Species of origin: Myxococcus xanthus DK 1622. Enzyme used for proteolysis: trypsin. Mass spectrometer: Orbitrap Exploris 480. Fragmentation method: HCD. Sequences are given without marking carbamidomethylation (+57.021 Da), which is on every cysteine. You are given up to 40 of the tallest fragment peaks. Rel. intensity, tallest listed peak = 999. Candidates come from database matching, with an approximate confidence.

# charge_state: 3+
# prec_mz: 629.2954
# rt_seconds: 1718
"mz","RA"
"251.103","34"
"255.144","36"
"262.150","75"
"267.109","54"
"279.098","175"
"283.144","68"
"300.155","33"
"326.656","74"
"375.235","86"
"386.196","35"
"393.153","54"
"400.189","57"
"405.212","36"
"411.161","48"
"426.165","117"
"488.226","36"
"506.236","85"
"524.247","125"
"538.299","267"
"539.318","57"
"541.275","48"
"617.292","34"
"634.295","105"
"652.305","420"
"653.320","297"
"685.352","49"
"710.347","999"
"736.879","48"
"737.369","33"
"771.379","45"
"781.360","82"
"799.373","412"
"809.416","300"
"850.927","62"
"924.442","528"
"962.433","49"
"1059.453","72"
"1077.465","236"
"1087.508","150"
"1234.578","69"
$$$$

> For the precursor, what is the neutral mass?
1884.864 Da, calculated as (m/z − 1.00728) × 3.

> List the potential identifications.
{"EHGSIQFYDVGDYLSR": "99%"}

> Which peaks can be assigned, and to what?
mz,ion
710.347,y6
924.442,y8
652.305,b6
799.373,b7
809.416,y7
653.320,y5
538.299,y4
1077.465,b9
279.098,internal YD
1087.508,y9
524.247,b5
426.165,internal FYD
634.295,b6-H2O
375.235,y3
506.236,b5-H2O
781.360,b7-H2O
262.150,y2
326.656,b6^2
1059.453,b9-H2O
1234.578,y10
400.189,b7^2
267.109,b2
393.153,b4-H2O
962.433,b8
411.161,b4
771.379,a7
405.212,y7^2
251.103,internal YD-CO